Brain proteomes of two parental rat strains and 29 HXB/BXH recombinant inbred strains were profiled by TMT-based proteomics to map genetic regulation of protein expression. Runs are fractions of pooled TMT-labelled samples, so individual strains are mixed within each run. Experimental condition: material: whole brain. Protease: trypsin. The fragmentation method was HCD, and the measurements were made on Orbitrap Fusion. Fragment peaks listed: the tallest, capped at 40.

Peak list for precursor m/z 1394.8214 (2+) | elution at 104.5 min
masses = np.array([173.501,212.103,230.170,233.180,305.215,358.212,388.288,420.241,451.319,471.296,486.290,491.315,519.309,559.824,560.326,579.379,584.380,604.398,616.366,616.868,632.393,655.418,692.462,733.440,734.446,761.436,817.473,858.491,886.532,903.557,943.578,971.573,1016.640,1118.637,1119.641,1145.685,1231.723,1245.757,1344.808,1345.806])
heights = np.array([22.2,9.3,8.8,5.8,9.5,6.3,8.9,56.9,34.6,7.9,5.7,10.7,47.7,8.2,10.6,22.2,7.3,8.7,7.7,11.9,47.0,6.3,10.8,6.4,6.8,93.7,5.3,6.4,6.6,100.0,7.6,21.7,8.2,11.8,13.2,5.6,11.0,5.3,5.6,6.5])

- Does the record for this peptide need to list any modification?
  Yes. To be listed: a TMTpro tag on the N-terminus and a TMTpro tag on K19.

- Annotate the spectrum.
  451.319: y1 +K(+304.21), 579.379: y2 +Q, 692.462: y3 +I, 903.557: y5 +PN, 1016.640: y6 +I, 1145.685: y7 +E, 420.241: b1 +(+304.21)-D, 519.309: b2 +V, 632.393: b3 +I, 761.436: b4 +E, 858.491: b5 +P, 971.573: b6 +L, 1118.637: b7 +F, 1231.723: b8 +L, 1344.808: b9 +L, 886.532: y5-NH3, 491.315: a2, 604.398: a3, 733.440: a4, 943.578: a6, 212.103: internal PN, 358.212: internal PLF, 471.296: internal PLFL, 584.380: internal PLFLL, 655.418: internal PLFLLA, 305.215: intact tag, 1119.641: b7 iso1, 1345.806: b9 iso1

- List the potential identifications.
  (+304.21)-DVIEPLFLLAEVEIPNIQK(+304.21)
Assignment confidence: confident, 99%

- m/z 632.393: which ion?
  The identity of the m/z 632.393 peak is b3: the first 3 residues (DVI), charge 1+.

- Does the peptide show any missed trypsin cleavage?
  Missed sites: 0.

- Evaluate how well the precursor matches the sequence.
  Referenced to the computed m/z of 1394.8214, the error is 0.0 ppm.

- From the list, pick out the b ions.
  b1, b2, b3, b4, b5, b6, b7, b8 and b9.